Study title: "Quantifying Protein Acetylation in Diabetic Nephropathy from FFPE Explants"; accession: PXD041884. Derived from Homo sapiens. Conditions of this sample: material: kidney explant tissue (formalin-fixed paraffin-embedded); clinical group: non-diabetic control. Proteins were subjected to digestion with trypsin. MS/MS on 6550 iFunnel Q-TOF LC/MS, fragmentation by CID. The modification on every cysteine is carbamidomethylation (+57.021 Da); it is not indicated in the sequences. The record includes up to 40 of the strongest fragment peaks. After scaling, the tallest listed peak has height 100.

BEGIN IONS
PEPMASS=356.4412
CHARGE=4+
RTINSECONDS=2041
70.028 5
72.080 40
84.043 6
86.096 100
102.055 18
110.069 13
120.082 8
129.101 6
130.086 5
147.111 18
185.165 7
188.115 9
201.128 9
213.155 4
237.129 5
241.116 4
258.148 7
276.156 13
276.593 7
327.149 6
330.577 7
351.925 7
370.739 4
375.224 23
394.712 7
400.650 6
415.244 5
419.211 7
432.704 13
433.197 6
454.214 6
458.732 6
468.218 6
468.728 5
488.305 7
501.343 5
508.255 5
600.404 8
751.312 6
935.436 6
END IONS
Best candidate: EHHFEAIALVEK, probability 99%
Mods: none; Elemental formula: C65H99N17O19; Monoisotopic mass: 1421.7303 Da; Precursor mass error: +3.8 ppm; Intensity explained: 70%; Cleavages seen: 6 of 11; From protein: Aflatoxin B1 aldehyde reductase member 2 (AKR7A2, O43488); Taxon: Homo sapiens; Order not fixed by the main ion series: E1-A6
Explained peaks:
72.08 → immonium V
84.04 → immonium E-H2O
86.10 → immonium L/I
102.06 → a(1)
110.07 → immonium H
120.08 → immonium F
129.10 → y(1)-H2O
130.09 → y(1)-NH3
147.11 → y(1)
188.12 → y(3)++
258.15 → y(2)-H2O
276.16 → y(2)
375.22 → y(3)
432.70 → b(7)++
468.22 → b(8)++
488.31 → y(4)
751.31 → b(6)
935.44 → b(8)